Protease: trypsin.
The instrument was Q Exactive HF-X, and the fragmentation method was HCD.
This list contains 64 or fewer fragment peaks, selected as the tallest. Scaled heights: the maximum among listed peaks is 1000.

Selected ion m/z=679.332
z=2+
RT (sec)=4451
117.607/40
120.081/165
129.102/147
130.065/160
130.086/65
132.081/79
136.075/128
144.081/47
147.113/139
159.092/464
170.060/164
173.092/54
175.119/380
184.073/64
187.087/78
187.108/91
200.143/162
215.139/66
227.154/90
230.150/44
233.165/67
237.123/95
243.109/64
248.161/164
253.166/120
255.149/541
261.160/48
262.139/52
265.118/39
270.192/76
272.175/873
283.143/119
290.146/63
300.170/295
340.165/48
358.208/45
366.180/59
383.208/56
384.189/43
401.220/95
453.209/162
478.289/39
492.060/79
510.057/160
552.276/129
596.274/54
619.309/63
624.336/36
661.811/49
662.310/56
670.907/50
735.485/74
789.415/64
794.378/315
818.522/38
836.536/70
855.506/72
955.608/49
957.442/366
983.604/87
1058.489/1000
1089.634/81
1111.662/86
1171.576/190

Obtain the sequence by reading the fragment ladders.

Neutral mass 1356.649 Da (precursor m/z 679.332, 2+).

y ions, from the C-terminus, starting at water plus a proton (19.018):
y1 175.119: +156.101 = R
y2 290.146: +115.027 = D
y3 453.209: +163.063 = Y
y4 552.276: +99.067 = V
y6 794.378: +242.102 = a gap that may be N + Q (this step gives no order)
y7 957.442: +163.064 = Y
y8 1058.489: +101.047 = T
y9 1171.576: +113.087 = L/I
Last y ion to MH+: 186.08 = W

With a proton (1.007) as the starting point, the b ladder from the N-terminus reads:
b2 300.170: +299.163 = a gap that may be L/I + W (this step gives no order)
b3 401.220: +101.050 = T

Sequence with mass gaps: WLTY[242.102]VYDR. L is written for L/I.

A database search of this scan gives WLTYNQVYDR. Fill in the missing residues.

242.102 Da is NQ, whose residues add up to 242.102.
The peptide's calculated mass is 1356.646 Da.

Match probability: 99%
Assignments: y1 (175.12), y2 (290.15), y3 (453.21), y4 (552.28), y6 (794.38), y7 (957.44), y8 (1058.49), y9 (1171.58), b2 (300.17), b3 (401.22), b3-H2O (383.21), a2 (272.18), int. LT (215.14), int. TY-CO (237.12), int. NQ (243.11), int. TY (265.12), imm. Y (136.08), imm. W (159.09)
Likely co-fragmented peptide: LRPAALLTFQTK (2+, m/z 679.91): y1 (147.11), y2 (248.16), b2 (270.19), y5 (624.34), b7 (735.49), b8 (836.54), b9 (983.60), y10 (1089.63), b10 (1111.66)